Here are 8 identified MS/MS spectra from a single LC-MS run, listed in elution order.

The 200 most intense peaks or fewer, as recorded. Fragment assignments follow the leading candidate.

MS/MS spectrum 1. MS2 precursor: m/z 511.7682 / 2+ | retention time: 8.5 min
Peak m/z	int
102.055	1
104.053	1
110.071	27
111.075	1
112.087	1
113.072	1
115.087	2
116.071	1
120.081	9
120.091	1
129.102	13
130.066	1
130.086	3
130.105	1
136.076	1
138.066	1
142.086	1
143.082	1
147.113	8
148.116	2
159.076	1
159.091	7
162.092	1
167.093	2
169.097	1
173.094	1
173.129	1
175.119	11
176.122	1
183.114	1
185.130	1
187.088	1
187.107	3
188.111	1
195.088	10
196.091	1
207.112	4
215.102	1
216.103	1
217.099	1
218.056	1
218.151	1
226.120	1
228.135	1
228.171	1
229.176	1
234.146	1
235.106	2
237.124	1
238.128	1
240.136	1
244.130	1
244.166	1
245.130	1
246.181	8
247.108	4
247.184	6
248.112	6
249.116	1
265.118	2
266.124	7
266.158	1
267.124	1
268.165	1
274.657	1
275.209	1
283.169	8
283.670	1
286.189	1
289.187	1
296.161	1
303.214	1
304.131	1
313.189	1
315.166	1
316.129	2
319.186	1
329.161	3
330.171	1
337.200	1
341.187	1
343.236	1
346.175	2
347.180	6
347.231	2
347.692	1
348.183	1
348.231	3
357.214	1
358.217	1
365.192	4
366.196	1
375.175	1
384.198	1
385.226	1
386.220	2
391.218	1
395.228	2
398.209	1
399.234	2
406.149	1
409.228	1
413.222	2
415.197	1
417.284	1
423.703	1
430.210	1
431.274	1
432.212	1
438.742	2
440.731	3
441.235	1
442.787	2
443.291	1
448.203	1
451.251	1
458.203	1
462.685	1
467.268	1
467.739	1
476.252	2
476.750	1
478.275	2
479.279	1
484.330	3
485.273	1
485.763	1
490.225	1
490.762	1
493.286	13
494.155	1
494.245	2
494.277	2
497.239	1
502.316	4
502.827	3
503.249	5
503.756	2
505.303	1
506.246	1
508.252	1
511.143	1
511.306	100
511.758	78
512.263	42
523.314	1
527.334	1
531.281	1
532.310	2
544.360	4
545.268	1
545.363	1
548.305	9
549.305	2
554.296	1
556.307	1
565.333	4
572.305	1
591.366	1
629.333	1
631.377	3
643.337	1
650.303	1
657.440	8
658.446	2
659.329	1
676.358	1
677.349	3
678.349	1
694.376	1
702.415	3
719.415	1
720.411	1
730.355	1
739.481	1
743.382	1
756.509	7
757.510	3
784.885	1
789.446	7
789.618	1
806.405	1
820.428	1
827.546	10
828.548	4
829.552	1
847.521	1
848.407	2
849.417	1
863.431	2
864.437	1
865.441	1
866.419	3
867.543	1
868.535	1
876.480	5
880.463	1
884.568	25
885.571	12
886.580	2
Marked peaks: 110.07 immonium H, 175.12 y1, 548.31 y4-NH3, 283.17 y4++, 159.09 immonium W, 503.25 p-NH3++, 565.33 y4, 440.73 y6++, 677.35 y5-NH3, 329.16 b3, 848.41 b7, 476.25 y7++, 863.43 y6-NH3, 549.31 y4-NH3 M+1, 115.09 a2, 432.21 y6-NH3++, 112.09 immonium R-NH3, 274.66 y4-NH3++, 143.08 b2, 111.08 immonium H M+1, 458.20 b4, 441.24 y6++ M+1, 283.67 y4++ M+1, 467.74 y7-NH3++, 102.06 immonium E, 391.22 internal-PHR, 849.42 b7 M+1, 694.38 y5, 347.69 y5++, 176.12 y1 M+1, 864.44 y6-NH3 M+1, 430.21 a4, 820.43 a7, 678.35 y5-NH3 M+1, 880.46 y6, 451.25 y3-NH3, 476.75 y7++ M+1, 676.36 y5-H2O, 865.44 y6-NH3 M+2
Candidate sequences:
  AAWEPHRR | 0.98
Modified residues: none
Theoretical neutral mass: 1021.5206 Da
Cleavages seen: 5 of 7

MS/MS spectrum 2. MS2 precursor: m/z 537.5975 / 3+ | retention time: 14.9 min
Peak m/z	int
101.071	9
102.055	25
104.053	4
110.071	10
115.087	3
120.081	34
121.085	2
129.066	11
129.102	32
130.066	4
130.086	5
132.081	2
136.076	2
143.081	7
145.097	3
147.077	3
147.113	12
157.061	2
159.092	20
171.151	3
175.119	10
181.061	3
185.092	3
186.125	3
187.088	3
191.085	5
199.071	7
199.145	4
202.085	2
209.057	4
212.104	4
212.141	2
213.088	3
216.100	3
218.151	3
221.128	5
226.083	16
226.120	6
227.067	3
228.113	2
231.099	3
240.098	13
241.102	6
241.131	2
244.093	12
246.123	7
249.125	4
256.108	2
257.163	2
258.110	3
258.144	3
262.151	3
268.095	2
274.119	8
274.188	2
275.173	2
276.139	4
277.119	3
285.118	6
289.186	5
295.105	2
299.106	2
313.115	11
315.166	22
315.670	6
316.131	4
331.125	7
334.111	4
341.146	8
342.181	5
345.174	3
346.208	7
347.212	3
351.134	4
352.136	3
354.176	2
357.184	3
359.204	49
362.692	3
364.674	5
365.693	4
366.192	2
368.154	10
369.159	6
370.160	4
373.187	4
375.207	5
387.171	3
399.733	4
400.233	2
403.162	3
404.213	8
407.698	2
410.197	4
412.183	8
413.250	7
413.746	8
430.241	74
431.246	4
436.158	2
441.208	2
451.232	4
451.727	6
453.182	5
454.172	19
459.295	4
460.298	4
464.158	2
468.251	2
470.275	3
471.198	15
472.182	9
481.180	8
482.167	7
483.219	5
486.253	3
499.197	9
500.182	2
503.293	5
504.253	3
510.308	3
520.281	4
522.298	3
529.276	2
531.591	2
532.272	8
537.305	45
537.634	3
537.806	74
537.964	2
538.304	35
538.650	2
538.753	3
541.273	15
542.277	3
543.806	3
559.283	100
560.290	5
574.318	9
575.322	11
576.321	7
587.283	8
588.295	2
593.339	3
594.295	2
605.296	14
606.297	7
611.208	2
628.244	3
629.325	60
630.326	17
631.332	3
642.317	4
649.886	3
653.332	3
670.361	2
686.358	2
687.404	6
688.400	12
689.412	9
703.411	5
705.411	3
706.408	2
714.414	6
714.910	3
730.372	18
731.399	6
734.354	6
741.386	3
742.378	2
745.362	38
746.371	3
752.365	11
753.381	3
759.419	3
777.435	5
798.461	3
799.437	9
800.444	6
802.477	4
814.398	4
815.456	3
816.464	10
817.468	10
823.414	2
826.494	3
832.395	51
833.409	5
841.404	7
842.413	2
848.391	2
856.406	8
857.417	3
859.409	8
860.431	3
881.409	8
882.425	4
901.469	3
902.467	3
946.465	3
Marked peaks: 629.33 y6, 120.08 immonium F, 129.10 y1-H2O, 102.06 immonium E, 315.17 y6++, 730.37 y7, 630.33 y6 M+1, 605.30 b5, 147.11 y1, 752.37 b6, 101.07 immonium Q, 881.41 b7, 404.21 y4, 532.27 y5, 412.18 internal-PQDA, 859.41 y8, 587.28 b5-H2O, 341.15 internal-PQD, 606.30 b5 M+1, 841.40 y8-H2O, 315.67 y6++ M+1, 734.35 b6-H2O, 289.19 y3, 483.22 b8-NH3++, 130.09 y1-NH3, 375.21 b3, 365.69 y7++, 276.14 b2, 104.05 immonium M, 504.25 b4, 218.15 y2, 145.10 y3++, 631.33 y6 M+2, 531.59 p-H2O+++, 441.21 b7++, 212.14 b2-CH4SO, 842.41 y8-H2O M+1, 121.09 immonium F M+1, 366.19 y7++ M+1
Candidate sequences:
  M(ox)KVETFETPQDAAK | 0.99
Modified residues: oxidation on M1
Theoretical neutral mass: 1609.7658 Da
Cleavages seen: 12 of 13
Probably mixed in: EQQLDLAQK, charge 2, m/z 536.79; its peaks: 258.11 b2, 275.17 y2, 346.21 y3, 459.30 y4, 574.32 y5, 687.40 y6, 815.46 y7

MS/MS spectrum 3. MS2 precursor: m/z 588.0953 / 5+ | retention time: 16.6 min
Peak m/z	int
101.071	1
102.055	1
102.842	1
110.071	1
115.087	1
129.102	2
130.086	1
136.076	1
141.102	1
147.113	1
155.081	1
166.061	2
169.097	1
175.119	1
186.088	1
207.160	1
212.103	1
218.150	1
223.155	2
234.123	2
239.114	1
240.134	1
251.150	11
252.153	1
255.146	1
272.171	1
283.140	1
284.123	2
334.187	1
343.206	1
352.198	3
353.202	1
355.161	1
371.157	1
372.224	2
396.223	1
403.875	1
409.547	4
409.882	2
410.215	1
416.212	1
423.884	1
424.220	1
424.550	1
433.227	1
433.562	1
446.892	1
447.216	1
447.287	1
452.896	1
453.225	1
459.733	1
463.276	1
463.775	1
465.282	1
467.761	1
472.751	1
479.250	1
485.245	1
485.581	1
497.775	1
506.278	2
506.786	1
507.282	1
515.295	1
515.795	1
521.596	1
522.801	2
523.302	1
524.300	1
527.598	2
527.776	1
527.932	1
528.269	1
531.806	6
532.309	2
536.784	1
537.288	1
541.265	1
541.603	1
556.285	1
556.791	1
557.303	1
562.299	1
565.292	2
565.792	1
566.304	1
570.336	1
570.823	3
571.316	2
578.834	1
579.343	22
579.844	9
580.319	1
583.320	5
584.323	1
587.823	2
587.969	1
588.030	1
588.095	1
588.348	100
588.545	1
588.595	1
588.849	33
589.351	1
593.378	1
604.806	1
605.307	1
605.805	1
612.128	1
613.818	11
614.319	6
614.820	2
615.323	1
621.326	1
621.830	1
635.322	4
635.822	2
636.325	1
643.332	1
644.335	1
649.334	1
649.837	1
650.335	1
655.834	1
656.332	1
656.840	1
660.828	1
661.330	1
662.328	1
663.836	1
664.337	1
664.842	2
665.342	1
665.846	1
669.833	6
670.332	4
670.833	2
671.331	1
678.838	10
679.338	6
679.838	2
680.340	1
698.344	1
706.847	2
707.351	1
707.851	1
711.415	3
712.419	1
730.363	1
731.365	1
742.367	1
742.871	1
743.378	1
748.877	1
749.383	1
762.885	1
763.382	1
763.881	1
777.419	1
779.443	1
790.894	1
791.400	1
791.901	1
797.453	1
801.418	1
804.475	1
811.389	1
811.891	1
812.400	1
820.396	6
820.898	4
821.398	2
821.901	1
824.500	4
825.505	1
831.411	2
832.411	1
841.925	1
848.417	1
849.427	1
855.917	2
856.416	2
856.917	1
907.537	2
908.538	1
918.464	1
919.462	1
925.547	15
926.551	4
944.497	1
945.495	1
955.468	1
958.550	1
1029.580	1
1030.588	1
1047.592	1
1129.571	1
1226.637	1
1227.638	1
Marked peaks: 613.82 y11++, 678.84 b12++, 820.40 b15++, 614.32 y11++ M+1, 669.83 b12-H2O++, 679.34 b12++ M+1, 820.90 b15++ M+1, 635.32 b11++, 409.55 y11+++, 670.33 b12-H2O++ M+1, 635.82 b11++ M+1, 565.29 y10++, 679.84 b12++ M+2, 409.88 y11+++ M+1, 821.40 b15++ M+2, 831.41 y7, 284.12 internal-PAD, 706.85 y13++, 855.92 b16++, 527.60 y15+++, 856.42 b16++ M+1, 614.82 y11++ M+2, 670.83 b12-H2O++ M+2, 527.93 y15+++ M+1, 649.33 y12++, 707.35 y13++ M+1, 762.89 b14++, 944.50 y8, 283.14 internal-PGQ, 730.36 y6, 110.07 immonium H, 649.84 y12++ M+1, 452.90 b12+++, 528.27 y15+++ M+2, 636.33 b11++ M+2, 763.38 b14++ M+1, 742.37 y14++, 565.79 y10++ M+1, 343.21 y3, 643.33 y5, 605.31 y11-NH3++, 410.22 y11+++ M+2, 832.41 y7 M+1, 423.88 b11+++, 790.89 y15++, 588.10 p^5, 272.17 y2, 731.37 y6 M+1, 680.34 b12++ M+3, 791.40 y15++ M+1, 707.85 y13++ M+2, 355.16 internal-PADA, 536.78 y9++, 742.87 y14++ M+1, 945.50 y8 M+1, 856.92 b16++ M+2, 821.90 b15++ M+3, 1226.64 y11, 605.81 y11-NH3++ M+1, 763.88 b14++ M+2, 811.89 b15-H2O++ M+1, 650.34 y12++ M+2, 1129.57 y10, 671.33 b12-H2O++ M+3, 424.22 b11+++ M+1, 102.06 immonium E, 615.32 y11++ M+3, 175.12 y1, 485.25 b13+++, 811.39 b15-H2O++, 433.56 y12+++ M+1, 101.07 immonium Q, 472.75 y8++, 812.40 b15-H2O++ M+2, 1227.64 y11 M+1, 537.29 y9++ M+1, 396.22 internal-PGQL, 485.58 b13+++ M+1, 527.78 y9-H2O++, 136.08 immonium Y, 743.38 y14++ M+2, 255.15 y2-NH3, 644.34 y5 M+1, 433.23 y12+++, 416.21 y7++, 556.29 y10-H2O++, 791.90 y15++ M+2, 371.16 internal-SPAD
Candidate sequences:
  RKPSCRPVSEESPADAPGQLTSHYAPR | 0.99
Modified residues: none
Theoretical neutral mass: 2935.4359 Da
Cleavages seen: 15 of 26

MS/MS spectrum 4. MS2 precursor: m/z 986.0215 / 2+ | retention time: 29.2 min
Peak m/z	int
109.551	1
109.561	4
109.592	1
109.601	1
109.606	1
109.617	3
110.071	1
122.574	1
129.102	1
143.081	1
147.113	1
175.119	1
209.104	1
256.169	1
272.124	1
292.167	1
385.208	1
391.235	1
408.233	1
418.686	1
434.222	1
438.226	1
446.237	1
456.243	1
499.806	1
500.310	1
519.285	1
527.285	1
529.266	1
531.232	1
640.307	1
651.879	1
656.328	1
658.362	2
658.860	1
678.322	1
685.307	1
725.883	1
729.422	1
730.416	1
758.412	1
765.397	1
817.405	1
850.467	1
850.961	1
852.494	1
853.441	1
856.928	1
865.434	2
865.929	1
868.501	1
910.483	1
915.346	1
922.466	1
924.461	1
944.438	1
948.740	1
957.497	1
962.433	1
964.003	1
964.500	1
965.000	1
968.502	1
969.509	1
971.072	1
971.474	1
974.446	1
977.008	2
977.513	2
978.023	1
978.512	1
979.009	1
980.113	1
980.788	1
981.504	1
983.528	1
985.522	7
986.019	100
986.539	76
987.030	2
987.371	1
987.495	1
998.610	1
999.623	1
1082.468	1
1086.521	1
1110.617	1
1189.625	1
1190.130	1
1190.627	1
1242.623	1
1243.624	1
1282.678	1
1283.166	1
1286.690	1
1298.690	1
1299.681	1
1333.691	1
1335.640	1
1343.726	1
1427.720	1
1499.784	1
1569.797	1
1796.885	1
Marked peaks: 986.02 p++, 658.36 y12++, 977.01 p-H2O++, 977.51 p-H2O++ M+1, 850.47 y16++, 729.42 y7, 658.86 y12++ M+1, 1242.62 b12, 1298.69 y12-NH3, 499.81 y9++, 175.12 y1, 272.12 b3, 850.96 y16++ M+1, 456.24 b5, 998.61 y9, 868.50 y8-NH3, 1427.72 y13-NH3, 500.31 y9++ M+1, 978.02 p-H2O++ M+2, 527.29 b6, 385.21 b4, 1569.80 y15-NH3, 1110.62 y10-NH3, 1243.62 b12 M+1, 758.41 y14++, 1086.52 b11, 438.23 b5-H2O, 656.33 b7, 143.08 b2, 519.29 y5
Candidate sequences:
  AAELAAEGMELRPITVSGR | 0.99
Modified residues: none
Theoretical neutral mass: 1970.0255 Da
Cleavages seen: 11 of 18

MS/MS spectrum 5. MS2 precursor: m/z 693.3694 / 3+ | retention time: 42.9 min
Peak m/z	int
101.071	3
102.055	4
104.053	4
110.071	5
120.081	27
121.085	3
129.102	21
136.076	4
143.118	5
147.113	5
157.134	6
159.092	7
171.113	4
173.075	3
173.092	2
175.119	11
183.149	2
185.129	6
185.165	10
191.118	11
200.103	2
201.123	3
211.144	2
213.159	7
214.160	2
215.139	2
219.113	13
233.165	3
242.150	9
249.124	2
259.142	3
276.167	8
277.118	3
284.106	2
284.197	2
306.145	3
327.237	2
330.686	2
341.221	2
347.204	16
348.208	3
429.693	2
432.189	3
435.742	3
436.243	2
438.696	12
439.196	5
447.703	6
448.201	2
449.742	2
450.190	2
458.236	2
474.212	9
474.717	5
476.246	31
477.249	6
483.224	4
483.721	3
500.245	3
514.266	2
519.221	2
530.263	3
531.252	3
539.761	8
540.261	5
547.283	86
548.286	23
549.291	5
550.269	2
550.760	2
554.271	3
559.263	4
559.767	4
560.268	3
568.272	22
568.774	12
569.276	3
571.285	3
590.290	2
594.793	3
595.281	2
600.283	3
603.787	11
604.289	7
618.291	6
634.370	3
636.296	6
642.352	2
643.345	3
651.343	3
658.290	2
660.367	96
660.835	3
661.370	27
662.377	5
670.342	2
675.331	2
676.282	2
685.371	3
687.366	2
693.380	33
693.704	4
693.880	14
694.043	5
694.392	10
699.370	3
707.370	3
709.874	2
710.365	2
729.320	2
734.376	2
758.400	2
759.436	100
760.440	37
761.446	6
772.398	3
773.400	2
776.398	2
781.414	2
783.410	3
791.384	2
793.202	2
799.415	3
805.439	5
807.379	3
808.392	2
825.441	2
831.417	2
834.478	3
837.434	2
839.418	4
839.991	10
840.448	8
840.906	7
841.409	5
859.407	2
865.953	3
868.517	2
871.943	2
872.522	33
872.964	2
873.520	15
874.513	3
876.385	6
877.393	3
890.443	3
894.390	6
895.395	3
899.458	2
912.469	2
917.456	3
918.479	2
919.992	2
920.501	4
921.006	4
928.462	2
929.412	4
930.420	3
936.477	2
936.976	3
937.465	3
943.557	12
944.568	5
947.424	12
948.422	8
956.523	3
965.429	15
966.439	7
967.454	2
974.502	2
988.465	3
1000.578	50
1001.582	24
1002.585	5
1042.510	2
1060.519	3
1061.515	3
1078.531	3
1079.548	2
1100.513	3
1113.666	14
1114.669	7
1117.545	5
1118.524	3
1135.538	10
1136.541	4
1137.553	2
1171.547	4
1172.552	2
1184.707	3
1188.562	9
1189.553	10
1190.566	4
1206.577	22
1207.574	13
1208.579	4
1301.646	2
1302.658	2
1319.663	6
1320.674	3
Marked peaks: 759.44 y7, 660.37 y6, 547.28 y5, 1000.58 y10, 760.44 y7 M+1, 872.52 y8, 476.25 y4, 661.37 y6 M+1, 120.08 immonium F, 1001.58 y10 M+1, 548.29 y5 M+1, 1206.58 b14, 347.20 y3, 965.43 b11, 873.52 y8 M+1, 1113.67 y11, 219.11 b2, 1207.57 b14 M+1, 943.56 y9, 947.42 b11-H2O, 175.12 y1, 191.12 a2, 185.17 internal-IV-CO, 1189.55 b14-NH3, 1135.54 b13, 1188.56 b14-H2O, 242.15 internal-ALG, 276.17 y2, 948.42 b11-H2O M+1, 1114.67 y11 M+1, 213.16 internal-IV, 966.44 b11 M+1, 636.30 b7, 618.29 b7-H2O, 894.39 b10, 157.13 internal-AL-CO, 761.45 y7 M+2, 477.25 y4 M+1, 876.39 b10-H2O, 1319.66 b15, 185.13 internal-AL, 1002.59 y10 M+2, 944.57 y9 M+1, 662.38 y6 M+2, 549.29 y5 M+2, 143.12 internal-LG-CO, 1136.54 b13 M+1, 1208.58 b14 M+2, 171.11 internal-LG, 102.06 immonium E, 1190.57 b14-NH3 M+1, 877.39 b10-H2O M+1, 121.09 immonium F M+1, 1320.67 b15 M+1, 306.15 b3, 643.35 y6-NH3, 895.40 b10 M+1, 259.14 y2-NH3, 1184.71 y12, 432.19 b5-H2O, 348.21 y3 M+1, 341.22 internal-GAIV, 1302.66 b15-H2O M+1, 519.22 b6-H2O, 642.35 y6-H2O, 458.24 y4-H2O, 173.09 internal-AT, 687.37 p-H2O+++, 330.69 y6++, 1137.55 b13 M+2, 1301.65 b15-H2O, 214.16 internal-IV M+1, 284.20 internal-AIV
Candidate sequences:
  FASGSSVGNSALGAIVLAEATR | 0.99
Modified residues: none
Theoretical neutral mass: 2077.0804 Da
Cleavages seen: 15 of 21

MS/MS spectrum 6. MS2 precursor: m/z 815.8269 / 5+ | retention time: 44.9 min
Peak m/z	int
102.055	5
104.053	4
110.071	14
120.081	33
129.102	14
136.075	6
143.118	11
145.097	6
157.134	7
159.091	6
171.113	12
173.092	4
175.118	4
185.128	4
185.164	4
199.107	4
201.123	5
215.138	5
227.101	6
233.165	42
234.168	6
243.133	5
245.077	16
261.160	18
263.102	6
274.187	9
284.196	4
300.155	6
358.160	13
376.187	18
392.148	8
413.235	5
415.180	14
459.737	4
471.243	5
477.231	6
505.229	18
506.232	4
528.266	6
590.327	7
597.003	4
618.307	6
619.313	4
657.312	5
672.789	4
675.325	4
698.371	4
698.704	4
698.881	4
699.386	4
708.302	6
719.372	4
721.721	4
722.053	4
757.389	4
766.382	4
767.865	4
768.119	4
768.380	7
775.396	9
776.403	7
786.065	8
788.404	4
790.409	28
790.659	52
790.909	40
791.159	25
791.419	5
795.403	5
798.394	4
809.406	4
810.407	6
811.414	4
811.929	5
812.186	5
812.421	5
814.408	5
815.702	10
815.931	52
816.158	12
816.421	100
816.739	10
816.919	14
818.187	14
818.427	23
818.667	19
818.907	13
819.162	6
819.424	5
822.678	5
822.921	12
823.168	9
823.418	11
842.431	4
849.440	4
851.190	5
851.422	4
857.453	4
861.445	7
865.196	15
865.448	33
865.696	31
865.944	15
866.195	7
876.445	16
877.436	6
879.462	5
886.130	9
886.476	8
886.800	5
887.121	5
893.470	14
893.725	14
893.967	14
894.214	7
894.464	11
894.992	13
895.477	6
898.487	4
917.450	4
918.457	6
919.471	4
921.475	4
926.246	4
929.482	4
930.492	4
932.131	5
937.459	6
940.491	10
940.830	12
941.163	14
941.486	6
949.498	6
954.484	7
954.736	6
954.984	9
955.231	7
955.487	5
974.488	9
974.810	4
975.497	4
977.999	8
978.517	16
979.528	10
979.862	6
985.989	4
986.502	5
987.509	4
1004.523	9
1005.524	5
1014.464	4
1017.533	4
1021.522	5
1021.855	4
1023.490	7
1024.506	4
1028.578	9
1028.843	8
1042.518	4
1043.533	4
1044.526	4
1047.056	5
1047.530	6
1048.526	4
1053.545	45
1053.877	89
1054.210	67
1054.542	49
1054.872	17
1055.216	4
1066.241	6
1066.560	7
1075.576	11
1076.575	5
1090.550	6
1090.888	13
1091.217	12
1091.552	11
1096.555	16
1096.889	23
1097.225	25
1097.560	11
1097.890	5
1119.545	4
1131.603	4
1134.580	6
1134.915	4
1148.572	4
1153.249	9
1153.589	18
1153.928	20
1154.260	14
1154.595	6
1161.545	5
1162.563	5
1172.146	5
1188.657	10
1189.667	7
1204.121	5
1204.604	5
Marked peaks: 1053.88 y29+++ M+1, 1054.21 y29+++ M+2, 1054.54 y29+++ M+3, 1053.55 y29+++, 233.17 a2, 120.08 immonium F, 1097.23 y30+++ M+2, 1096.89 y30+++ M+1, 1153.93 y32+++ M+2, 261.16 b2, 505.23 b4, 376.19 b3, 1153.59 y32+++ M+1, 1096.56 y30+++, 876.45 y8, 415.18 internal-DELG, 110.07 immonium H, 1154.26 y32+++ M+3, 941.16 y26+++ M+2, 358.16 internal-DEL, 940.83 y26+++ M+1, 1097.56 y30+++ M+3, 1075.58 y10, 1188.66 y11, 940.49 y26+++, 274.19 y2, 775.40 y7, 886.13 y25+++, 1153.25 y32+++, 1004.52 y9, 392.15 internal-FDE, 1189.67 y11 M+1, 776.40 y7 M+1, 234.17 a2 M+1, 477.23 a4, 300.16 internal-ELG, 618.31 b5, 136.08 immonium Y, 1076.58 y10 M+1, 102.06 immonium E, 1005.52 y9 M+1, 657.31 b6-H2O, 857.45 y16++, 721.72 y21+++, 284.20 internal-LGI, 506.23 b4 M+1, 722.05 y21+++ M+1, 917.45 b8, 619.31 b5 M+1, 788.40 b7, 175.12 y1, 675.33 b6, 757.39 y7-H2O
Candidate sequences:
  LFDELGIEPEIYHLNEAHGLAAAFHVLAKTGSVEEVR | 0.90
Modified residues: none
Theoretical neutral mass: 4074.0851 Da
Cleavages seen: 18 of 36

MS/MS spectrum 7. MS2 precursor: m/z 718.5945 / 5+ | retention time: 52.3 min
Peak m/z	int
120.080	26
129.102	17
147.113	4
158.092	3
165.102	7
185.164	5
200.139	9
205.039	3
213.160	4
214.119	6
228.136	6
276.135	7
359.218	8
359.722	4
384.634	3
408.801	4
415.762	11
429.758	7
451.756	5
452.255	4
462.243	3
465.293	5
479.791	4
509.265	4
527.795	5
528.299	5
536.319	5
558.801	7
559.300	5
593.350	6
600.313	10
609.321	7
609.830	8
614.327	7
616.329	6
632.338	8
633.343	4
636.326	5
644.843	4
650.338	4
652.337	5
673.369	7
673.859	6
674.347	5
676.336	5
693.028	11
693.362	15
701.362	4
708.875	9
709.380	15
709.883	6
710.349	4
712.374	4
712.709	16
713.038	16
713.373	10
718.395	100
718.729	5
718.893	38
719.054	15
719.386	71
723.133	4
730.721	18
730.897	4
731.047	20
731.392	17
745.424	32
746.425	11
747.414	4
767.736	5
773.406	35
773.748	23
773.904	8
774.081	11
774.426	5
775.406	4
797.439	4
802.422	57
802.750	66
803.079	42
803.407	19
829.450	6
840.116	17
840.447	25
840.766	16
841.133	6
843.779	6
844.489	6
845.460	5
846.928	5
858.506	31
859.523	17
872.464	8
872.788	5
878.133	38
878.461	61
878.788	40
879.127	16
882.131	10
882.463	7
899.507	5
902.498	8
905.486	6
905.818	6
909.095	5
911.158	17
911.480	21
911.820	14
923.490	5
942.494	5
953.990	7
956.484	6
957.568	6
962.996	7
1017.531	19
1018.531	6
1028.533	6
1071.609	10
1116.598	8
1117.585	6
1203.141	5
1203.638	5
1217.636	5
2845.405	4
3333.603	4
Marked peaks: 802.75 y22+++ M+1, 878.46 y24+++ M+1, 802.42 y22+++, 803.08 y22+++ M+2, 878.79 y24+++ M+2, 878.13 y24+++, 773.41 y15++, 745.42 b6, 858.51 b7, 120.08 immonium F, 840.45 y23+++ M+1, 803.41 y22+++ M+3, 1017.53 y9, 730.72 y20+++, 129.10 y1-H2O, 911.16 y25+++, 840.12 y23+++, 879.13 y24+++ M+3, 709.38 y14++ M+1, 693.36 y19+++ M+1, 693.03 y19+++, 746.43 b6 M+1, 600.31 y11-H2O++, 1071.61 b9, 708.88 y14++, 200.14 y2-H2O, 632.34 b5, 1116.60 y10, 773.90 y15++ M+1, 902.50 y8, 673.37 y13++, 558.80 y10++, 276.14 b2, 429.76 b7++, 609.32 y11++, 614.33 b5-H2O, 957.57 b8, 709.88 y14++ M+2, 214.12 internal-VN, 1018.53 y9 M+1, 228.14 internal-NL, 846.93 y16++, 1203.14 y22++, 559.30 y10++ M+1, 899.51 b15++, 1203.64 y22++ M+1, 185.16 internal-IV-CO, 527.80 b9-NH3++, 1217.64 y11, 528.30 b9-NH3++ M+1, 636.33 y12-NH3++, 451.76 y8++, 536.32 b9++, 633.34 b5 M+1, 147.11 y1, 452.26 y8++ M+1, 509.27 y9++, 644.84 y12++, 213.16 internal-IV
Candidate sequences:
  FQDKILIVNLSQLERVFEAGATVDENTLRAAK | 0.99
Modified residues: none
Theoretical neutral mass: 3587.9311 Da
Cleavages seen: 20 of 31

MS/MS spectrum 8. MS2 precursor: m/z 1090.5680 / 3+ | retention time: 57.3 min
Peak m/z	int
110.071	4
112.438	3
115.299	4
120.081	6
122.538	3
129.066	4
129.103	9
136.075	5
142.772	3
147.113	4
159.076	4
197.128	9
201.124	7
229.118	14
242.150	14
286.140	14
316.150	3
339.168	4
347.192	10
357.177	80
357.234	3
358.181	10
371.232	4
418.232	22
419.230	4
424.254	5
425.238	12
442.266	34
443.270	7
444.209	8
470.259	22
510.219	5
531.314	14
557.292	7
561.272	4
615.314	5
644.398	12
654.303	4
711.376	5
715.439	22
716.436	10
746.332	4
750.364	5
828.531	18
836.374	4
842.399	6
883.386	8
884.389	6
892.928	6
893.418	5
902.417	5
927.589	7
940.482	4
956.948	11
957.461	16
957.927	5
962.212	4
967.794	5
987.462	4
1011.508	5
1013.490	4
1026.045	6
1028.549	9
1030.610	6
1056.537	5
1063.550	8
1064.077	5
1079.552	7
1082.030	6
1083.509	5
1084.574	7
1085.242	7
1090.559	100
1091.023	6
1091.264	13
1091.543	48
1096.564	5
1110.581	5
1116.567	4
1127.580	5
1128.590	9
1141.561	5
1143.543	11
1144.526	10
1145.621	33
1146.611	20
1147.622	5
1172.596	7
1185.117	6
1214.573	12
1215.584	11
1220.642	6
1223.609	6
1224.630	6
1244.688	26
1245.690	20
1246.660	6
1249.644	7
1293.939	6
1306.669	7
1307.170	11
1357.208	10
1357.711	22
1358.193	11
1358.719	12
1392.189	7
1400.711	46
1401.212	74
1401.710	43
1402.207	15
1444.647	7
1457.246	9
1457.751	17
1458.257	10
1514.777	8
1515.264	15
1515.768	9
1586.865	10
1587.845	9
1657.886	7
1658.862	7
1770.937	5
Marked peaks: 1090.56 p+++, 357.18 b4, 1401.21 y27++ M+1, 1400.71 y27++, 1401.71 y27++ M+2, 442.27 a5, 1145.62 y11, 1244.69 y12, 1357.71 y26++ M+1, 715.44 y7, 470.26 b5, 418.23 y4, 1245.69 y12 M+1, 828.53 y8, 1457.75 y28++ M+1, 1402.21 y27++ M+3, 286.14 internal-GLD, 531.31 y5, 242.15 b3, 229.12 internal-LD, 644.40 y6, 1307.17 y25++ M+1, 956.95 b19++, 347.19 y3, 1586.87 y16, 1357.21 y26++, 358.18 b4 M+1, 716.44 y7 M+1, 1458.26 y28++ M+2, 1144.53 b11, 129.10 y1-H2O, 1457.25 y28++, 1128.59 y11-NH3, 1514.78 y29++, 1392.19 y27-NH3++, 557.29 b6, 201.12 internal-IS, 927.59 y9, 1306.67 y25++, 443.27 a5 M+1, 1657.89 y17, 120.08 immonium F, 1030.61 y10, 1770.94 y18, 750.36 b14++, 902.42 b9, 129.07 b2, 1013.49 b20++, 147.11 y1, 339.17 b4-H2O, 110.07 immonium H, 316.15 internal-DIS
Candidate sequences:
  AGLDISTDELEAHFLAGGDIVDCVLALIAAEK | 0.90
Modified residues: none
Theoretical neutral mass: 3268.6537 Da
Cleavages seen: 23 of 31

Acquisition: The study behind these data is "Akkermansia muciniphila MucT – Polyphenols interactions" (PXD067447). Sample species: Akkermansia muciniphila ATCC BAA-835. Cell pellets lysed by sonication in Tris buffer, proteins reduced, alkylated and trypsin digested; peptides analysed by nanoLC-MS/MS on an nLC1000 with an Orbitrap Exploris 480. Sample conditions: strain: MucT (ATCC BAA-835); material: cells; medium: basal medium; treatment: vehicle control; time: 12 h. Protease: trypsin. Mass spectrometer: Orbitrap Exploris 480. Fragmentation method: HCD.